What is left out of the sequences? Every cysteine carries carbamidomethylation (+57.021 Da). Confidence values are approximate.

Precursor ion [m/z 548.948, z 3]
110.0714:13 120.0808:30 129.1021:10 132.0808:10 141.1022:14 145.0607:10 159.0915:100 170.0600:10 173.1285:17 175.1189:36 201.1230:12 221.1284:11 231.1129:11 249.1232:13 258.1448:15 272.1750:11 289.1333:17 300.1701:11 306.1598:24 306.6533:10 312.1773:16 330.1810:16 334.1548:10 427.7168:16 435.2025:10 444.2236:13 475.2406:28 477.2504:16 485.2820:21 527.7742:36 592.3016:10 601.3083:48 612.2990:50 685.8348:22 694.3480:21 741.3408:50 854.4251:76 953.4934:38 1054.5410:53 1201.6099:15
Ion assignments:
mz,ion
175.1189,y1 +R
312.1773,y2 +H
475.2406,y3 +Y
612.2990,y4 +H
306.6533,y4++
741.3408,y5 +E
854.4251,y6 +L
427.7168,y6++
953.4934,y7 +V
477.2504,y7++
1054.5410,y8 +T
527.7742,y8++
1201.6099,y9 +F
601.3083,y9++
694.3480,y10++ +W
145.0607,b2 +SG
258.1448,b3 +L
444.2236,b4 +W
592.3016,y9-H2O++
685.8348,y10-NH3++
173.1285,int TV-CO
201.1230,int TV
221.1284,int FT-CO
231.1129,int FT-H2O
249.1232,int FT
272.1750,int LW-CO
300.1701,int LW
306.1598,int WF-CO
334.1548,int WF
435.2025,int WFT
110.0714,H immonium
120.0808,F immonium
159.0915,W immonium
Leading candidate: SGLWFTVLEHYHR
Confidence: very strong
Also possible: n/a
Mods: none; Chemical formula: C78H109N21O19; Theoretical neutral mass: 1643.8209 Da; Share of listed intensity explained: 90%; Cleavages seen: 11 of 12; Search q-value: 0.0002; Source protein: Myosin-binding protein H-like (MYBPHL, A2RUH7); Measured neutral mass: 1643.822 Da; Order taken from the database: S1-G2

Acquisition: Organism(s): Homo sapiens. The sample: material: right atrium biopsy; clinical group: mitral valve regurgitation; fraction: 6. Proteolysis was carried out with trypsin. The spectra come from Q Exactive, and fragmentation was by HCD.